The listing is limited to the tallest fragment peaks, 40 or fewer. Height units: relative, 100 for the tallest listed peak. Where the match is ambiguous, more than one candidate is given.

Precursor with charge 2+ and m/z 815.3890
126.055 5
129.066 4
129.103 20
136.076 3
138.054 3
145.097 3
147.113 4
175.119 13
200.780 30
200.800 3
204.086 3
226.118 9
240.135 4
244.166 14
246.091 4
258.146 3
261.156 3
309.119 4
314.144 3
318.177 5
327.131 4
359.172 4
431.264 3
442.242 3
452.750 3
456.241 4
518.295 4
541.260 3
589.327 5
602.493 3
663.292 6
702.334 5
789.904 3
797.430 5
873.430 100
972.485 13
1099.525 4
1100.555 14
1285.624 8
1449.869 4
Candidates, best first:
* ESQGQQVPITEEER | strong, 90%
Calculated mass: 1628.7642 Da; Error: -0.5 ppm; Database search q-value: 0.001; Source protein: Presenilin (LOC413169, A0A7M7R8A0); Residues: 399-412; Species: Apis mellifera; Precursor neutral mass: 1628.763 Da; Residues the ladder does not order: E1-Q3, G4-Q5, P8-I9, T10-E13
Peak identities:
ion	m/z
y7	873.43
y9	1100.56
y1	175.12
y8	972.49
y11	1285.62
y5	663.29
b3-H2O	327.13
int(QGQ)	314.14

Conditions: The specimen is from Apis mellifera. The digest was prepared with trypsin. Acquisition was done on Q Exactive.